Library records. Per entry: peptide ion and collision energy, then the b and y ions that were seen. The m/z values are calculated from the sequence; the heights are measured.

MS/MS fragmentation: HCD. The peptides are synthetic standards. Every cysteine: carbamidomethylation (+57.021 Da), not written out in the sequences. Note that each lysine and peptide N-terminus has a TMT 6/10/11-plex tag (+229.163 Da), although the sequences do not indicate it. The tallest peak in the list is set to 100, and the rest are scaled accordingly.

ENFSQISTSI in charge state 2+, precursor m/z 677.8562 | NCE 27
132.10 4 y1
219.13 46 y2
320.18 15 y3
407.21 9 y4
620.32 13 b3
707.36 13 b4
835.41 100 b5
948.50 78 b6
1035.53 30 b7
1136.58 16 b8

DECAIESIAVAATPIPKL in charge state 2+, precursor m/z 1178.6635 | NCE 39
345.20 13 b1
474.24 13 b2
489.36 6 y2
586.41 100 y3
634.27 18 b3
699.50 3 y4
705.31 31 b4
796.55 11 y5
818.39 21 b5
897.60 2 y6
947.43 20 b6
968.63 2 y7
1034.47 20 b7
1039.67 2 y8
1147.55 8 b8
1218.59 14 b9
1317.66 6 b10
1388.69 3 b11
1459.73 1 b12

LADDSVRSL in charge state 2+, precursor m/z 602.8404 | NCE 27
219.13 13 y2
343.25 22 b1
414.29 6 b2
493.78 65 b7++
529.32 77 b3
537.29 18 b8++
561.34 99 y5
644.35 100 b4
676.36 73 y6
731.38 12 b5
830.45 10 b6
862.43 16 y8

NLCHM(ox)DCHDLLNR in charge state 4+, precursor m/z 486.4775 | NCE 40
175.12 52 y1
289.16 23 y2
344.21 100 b1
377.70 25 b4++
384.21 13 y6++
402.25 51 y3
451.21 3 b5++
457.30 67 b2
464.23 10 y7++
476.86 3 b9+++
508.73 10 b6++
515.33 74 y4
521.74 4 y8++
588.74 3 b7++
617.33 72 b3
630.36 72 y5
754.39 7 b4
767.42 12 y6
927.45 8 y7
1042.47 6 y8

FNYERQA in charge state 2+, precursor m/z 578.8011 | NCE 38
218.11 17 y2
374.21 60 y3
377.24 45 b1
470.25 100 b5++
491.28 96 b2
503.26 10 y4
534.28 15 b6++
654.34 78 b3
666.32 13 y5
780.36 31 y6
783.39 76 b4
939.49 5 b5

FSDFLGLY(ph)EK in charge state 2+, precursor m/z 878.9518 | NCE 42
376.28 35 y1
377.24 23 b1
464.27 13 b2
505.32 12 y2
579.30 100 b3
726.37 27 b4
748.35 9 y3
839.45 21 b5
861.43 3 y4
896.47 21 b6
918.45 14 y5
1009.56 8 b7
1031.54 4 y6
1178.61 4 y7

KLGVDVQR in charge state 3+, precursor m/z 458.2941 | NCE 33
175.12 32 y1
294.22 11 b1++
303.18 2 y2
350.76 6 b2++
379.27 9 b3++
402.25 40 y3
428.80 7 b4++
486.32 100 b5++
517.27 3 y4
535.85 16 b6++
599.88 11 b7++
616.34 1 y5
673.36 5 y6
786.45 3 y7

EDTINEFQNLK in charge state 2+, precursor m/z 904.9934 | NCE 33
359.21 44 b1
376.28 100 y1
474.24 100 b2
489.36 33 y2
575.29 39 b3
603.40 33 y3
688.37 22 b4
731.46 17 y4
802.41 17 b5
878.53 17 y5
931.46 22 b6
1007.57 6 y6
1078.53 11 b7
1121.62 11 y7
1206.58 6 b8
1320.63 6 b9
1335.75 6 y9

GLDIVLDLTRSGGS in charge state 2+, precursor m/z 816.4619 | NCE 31
287.19 11 b1
307.12 4 y4
400.28 17 b2
463.23 4 y5
515.30 100 b3
564.27 5 y6
628.39 23 b4
663.40 27 b10++
677.36 96 y7
706.92 13 b11++
727.46 27 b5
735.43 5 b12++
763.94 17 b13++
792.38 12 y8
840.54 17 b6
905.47 13 y9
955.57 60 b7
1004.54 12 y10
1117.62 35 y11
1169.70 3 b9
1232.65 7 y12
1345.73 2 y13

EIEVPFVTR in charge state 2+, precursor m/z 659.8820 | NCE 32
175.12 55 y1
276.17 6 y2
359.21 48 b1
375.24 3 y3
472.30 18 b2
522.30 2 y4
601.34 67 b3
619.36 29 y5
700.41 100 b4
718.42 35 y6
797.46 3 b5
847.47 18 y7
944.53 30 b6
960.55 33 y8
1043.60 13 b7
1144.65 11 b8

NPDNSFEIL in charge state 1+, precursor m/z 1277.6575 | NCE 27
344.21 71 b1
441.27 4 b2
556.29 72 b3
670.34 27 b4
757.37 28 b5
904.44 34 b6
934.45 37 y8
1033.48 100 b7
1146.56 100 b8

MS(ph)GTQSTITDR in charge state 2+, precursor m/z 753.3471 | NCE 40
175.12 100 y1
290.15 9 y2
361.21 24 b1
391.19 8 y3
504.28 6 y4
605.33 8 y5
692.36 6 y6
814.34 2 b5
820.42 4 y7
921.46 2 y8
978.49 12 y9